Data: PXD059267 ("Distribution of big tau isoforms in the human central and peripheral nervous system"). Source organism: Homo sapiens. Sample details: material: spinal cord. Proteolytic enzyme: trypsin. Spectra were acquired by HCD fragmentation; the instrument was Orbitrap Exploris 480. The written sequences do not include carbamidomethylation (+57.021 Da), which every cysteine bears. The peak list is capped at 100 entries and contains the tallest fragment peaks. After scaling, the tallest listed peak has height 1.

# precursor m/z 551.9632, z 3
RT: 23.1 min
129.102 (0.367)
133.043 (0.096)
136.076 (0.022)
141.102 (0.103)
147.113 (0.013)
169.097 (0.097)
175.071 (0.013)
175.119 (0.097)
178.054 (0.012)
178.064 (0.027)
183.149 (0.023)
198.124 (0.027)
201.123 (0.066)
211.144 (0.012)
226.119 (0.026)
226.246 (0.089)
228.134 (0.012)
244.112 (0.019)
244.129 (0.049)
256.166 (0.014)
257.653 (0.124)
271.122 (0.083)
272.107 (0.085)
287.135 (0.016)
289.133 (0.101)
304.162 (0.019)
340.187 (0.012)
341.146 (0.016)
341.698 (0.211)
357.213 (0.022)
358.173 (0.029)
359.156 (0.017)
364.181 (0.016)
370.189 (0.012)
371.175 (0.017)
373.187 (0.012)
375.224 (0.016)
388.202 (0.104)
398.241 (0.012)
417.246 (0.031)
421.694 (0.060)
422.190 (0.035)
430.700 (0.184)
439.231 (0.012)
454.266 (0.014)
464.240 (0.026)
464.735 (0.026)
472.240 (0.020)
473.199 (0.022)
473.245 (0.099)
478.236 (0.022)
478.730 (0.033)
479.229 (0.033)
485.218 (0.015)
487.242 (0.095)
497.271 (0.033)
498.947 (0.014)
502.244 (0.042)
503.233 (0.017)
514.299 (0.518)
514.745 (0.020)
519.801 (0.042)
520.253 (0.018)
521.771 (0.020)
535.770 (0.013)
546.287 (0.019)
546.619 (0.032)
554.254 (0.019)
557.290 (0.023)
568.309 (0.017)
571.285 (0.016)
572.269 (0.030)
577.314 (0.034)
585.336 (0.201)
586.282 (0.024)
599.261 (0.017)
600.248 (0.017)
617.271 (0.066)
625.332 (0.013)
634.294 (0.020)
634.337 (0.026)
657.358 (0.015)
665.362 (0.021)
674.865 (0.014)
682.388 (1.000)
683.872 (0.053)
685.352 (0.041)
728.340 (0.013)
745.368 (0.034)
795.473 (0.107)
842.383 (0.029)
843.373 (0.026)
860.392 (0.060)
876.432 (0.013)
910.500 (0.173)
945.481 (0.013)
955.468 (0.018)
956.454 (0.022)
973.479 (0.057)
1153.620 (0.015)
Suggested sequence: CKVNNKDLPAPIER
Confidence in the match: almost certain, 98%
Mods: only the fixed ones; Calculated mass: 1652.8668 Da; Precursor mass error: +0.6 ppm; Matched intensity: 64%; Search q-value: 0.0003; Measured neutral mass: 1652.868 Da
Peak identities: y6 = 682.39; y4 = 514.30; y6^2 = 341.70; y5 = 585.34; y8 = 910.50; y4^2 = 257.65; y7 = 795.47; b3 = 388.20; internal PA-CO = 141.10; b2 = 289.13; y1 = 175.12; internal PA = 169.10; a1 = 133.04; b2-NH3 = 272.11; b2-H2O = 271.12; b7-NH3^2 = 421.69; internal KD = 244.13; y9^2 = 519.80; b4 = 502.24; y4-NH3 = 497.27; precursor-NH3^3+i = 546.62; y3 = 417.25; b7-NH3 = 842.38; internal NKD = 358.17; internal LP-CO = 183.15; b8-NH3^2 = 478.24; internal KDL = 357.21; y6-NH3 = 665.36; precursor-NH3^3 = 546.29; y2 = 304.16; b8-NH3 = 955.47; y5-NH3 = 568.31; b5-NH3 = 599.26; b3-NH3 = 371.18; b6-NH3^2 = 364.18; y2-NH3 = 287.14; b4-NH3 = 485.22; internal KDLP = 454.27; y12-NH3^2 = 674.87; y11-NH3^2 = 625.33; internal PIE = 340.19; internal LP = 211.14; b3-H2O = 370.19; y7^2 = 398.24